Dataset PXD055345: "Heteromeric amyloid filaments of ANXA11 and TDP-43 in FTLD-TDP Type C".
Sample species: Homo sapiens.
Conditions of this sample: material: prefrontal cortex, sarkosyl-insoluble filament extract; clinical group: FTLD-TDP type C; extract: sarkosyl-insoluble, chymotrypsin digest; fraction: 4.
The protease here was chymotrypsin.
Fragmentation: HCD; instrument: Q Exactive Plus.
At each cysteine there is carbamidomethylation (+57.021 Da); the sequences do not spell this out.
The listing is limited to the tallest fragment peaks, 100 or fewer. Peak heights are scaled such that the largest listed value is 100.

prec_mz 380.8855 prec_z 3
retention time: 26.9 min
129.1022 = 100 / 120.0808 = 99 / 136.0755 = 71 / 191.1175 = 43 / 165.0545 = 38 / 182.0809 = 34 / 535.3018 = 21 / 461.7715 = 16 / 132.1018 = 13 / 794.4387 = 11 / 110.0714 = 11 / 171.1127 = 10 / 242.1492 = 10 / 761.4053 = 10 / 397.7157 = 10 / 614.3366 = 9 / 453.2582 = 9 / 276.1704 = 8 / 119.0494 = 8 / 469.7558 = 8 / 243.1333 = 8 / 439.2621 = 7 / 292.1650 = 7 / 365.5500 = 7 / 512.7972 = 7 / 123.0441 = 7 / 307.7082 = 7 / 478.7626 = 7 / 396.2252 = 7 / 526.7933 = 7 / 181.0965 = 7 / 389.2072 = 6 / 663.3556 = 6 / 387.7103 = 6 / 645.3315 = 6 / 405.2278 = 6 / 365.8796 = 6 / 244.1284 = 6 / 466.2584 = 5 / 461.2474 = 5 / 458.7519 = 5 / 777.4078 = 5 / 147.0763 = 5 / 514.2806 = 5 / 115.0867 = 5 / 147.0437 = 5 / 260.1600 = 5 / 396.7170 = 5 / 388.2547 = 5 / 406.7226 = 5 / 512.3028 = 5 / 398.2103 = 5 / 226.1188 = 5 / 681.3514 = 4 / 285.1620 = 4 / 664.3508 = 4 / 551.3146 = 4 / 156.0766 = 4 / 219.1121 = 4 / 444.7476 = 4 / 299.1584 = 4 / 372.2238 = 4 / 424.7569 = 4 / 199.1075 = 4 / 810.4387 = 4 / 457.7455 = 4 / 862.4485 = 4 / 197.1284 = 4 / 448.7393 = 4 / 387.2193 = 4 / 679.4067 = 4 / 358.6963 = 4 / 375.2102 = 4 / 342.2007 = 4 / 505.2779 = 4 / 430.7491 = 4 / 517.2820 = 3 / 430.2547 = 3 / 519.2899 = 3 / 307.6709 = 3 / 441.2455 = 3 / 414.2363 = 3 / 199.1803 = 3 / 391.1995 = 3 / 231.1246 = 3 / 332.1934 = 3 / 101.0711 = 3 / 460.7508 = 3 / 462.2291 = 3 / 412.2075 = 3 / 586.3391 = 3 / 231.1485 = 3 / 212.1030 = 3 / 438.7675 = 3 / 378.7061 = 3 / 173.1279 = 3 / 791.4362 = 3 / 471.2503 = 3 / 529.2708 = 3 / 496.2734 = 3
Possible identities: {"AFKDKYKQL": "50%", "AFKDKYKQI": "50%"}
Measured neutral mass: 1139.635 Da
Assigned peaks (top candidate):
imm. Q: 101.07
imm. F: 120.08
y1+: 132.10
imm. Y: 136.08
a2+: 191.12
b2+: 219.11
y2-H2O+: 242.15
y2-NH3+: 243.13
y2+: 260.16
KDK internal: 372.22
prec-NH3+++: 375.21
y3+: 388.25
y6-NH3++: 389.21
FKD internal: 391.20
b7++: 441.25
y7-NH3++: 453.26
y7++: 461.77
b4+: 462.23
b8-H2O++: 496.27
b8++: 505.28
FKDK internal: 519.29
y8-NH3++: 526.79
y8++: 535.30
y4+: 551.31
y5+: 679.41
y6-NH3+: 777.41
y6+: 794.44